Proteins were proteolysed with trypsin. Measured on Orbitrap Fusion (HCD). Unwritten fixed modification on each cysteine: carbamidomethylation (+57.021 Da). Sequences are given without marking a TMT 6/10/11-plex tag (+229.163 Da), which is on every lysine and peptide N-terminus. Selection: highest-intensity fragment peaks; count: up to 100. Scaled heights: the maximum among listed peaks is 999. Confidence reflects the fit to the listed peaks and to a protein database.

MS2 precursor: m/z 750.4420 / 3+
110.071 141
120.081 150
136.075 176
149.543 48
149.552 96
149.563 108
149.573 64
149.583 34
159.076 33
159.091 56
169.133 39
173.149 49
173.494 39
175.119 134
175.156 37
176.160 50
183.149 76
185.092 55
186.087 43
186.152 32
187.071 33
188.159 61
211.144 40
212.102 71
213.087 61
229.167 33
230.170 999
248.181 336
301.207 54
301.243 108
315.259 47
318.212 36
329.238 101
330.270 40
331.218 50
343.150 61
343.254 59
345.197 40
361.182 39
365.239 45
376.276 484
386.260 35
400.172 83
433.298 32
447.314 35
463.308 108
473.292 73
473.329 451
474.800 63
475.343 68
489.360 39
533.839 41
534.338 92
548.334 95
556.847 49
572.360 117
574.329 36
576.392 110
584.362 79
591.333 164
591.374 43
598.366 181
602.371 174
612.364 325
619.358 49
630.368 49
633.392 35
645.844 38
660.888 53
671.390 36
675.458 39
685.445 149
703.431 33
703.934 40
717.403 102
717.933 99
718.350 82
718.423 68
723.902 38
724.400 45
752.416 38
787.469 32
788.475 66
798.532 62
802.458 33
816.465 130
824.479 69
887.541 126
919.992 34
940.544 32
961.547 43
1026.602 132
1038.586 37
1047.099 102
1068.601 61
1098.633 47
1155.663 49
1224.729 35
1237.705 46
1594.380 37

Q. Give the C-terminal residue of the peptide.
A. Lysine [K].

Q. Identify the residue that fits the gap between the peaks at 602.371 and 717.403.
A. It works out to 115.032, which fits aspartate (D) (residue mass 115.027).

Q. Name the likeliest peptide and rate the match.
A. VFDKFQPLVDEPK
Confidence: almost certain

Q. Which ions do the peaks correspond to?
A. 230.17 cleaved tag, 376.28 y1, 473.33 y2, 612.36 b6^2+, 602.37 y3, 591.33 b3, 120.08 immonium F, 1026.60 y7, 816.47 y5, 301.24 a1, 717.40 y4, 329.24 b1, 548.33 b5^2+, 584.36 y3-H2O, 824.48 b10^2+, 474.80 b4^2+, 660.89 b7^2+, 633.39 internal KFQ

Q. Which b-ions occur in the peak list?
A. b1, b3, b4, b5, b6, b7 and b10.

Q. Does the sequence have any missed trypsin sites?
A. 1 found, after K4.